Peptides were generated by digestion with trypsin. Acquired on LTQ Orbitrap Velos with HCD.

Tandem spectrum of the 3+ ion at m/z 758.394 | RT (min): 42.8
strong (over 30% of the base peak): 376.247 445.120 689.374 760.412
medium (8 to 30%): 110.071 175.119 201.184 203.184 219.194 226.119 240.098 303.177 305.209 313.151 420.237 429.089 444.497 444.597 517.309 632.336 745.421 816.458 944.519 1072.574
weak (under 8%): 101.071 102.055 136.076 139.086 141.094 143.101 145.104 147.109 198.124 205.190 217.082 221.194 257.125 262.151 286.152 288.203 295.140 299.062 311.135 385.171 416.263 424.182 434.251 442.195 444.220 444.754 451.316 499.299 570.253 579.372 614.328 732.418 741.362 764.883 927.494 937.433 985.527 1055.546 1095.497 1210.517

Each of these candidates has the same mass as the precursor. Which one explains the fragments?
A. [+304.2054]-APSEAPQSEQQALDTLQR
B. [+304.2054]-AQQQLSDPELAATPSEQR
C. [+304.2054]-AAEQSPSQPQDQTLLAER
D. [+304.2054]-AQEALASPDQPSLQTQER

The answer is A. b and y ions with a match: 12 for A, 4 for B, 2 for C and 3 for D.

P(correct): 0.99
Ion assignments:
101.071: Imm-Q
102.055: Imm-E
175.119: y1
198.124: internal PQ-CO
217.082: internal SE
226.119: internal PQ
257.125: internal QQ
286.152: y2-NH3
295.140: internal PQS-H2O
303.177: y2
305.209: intact tag
313.151: internal PQS
376.247: b1
385.171: internal PSEA
416.263: y3
442.195: internal PQSE
499.299: y4-H2O
517.309: y4
570.253: internal PQSEQ
614.328: y5-H2O
632.336: y5
689.374: b4
732.418: a5
745.421: y6
760.412: b5
816.458: y7
927.494: y8-NH3
944.519: y8
985.527: b7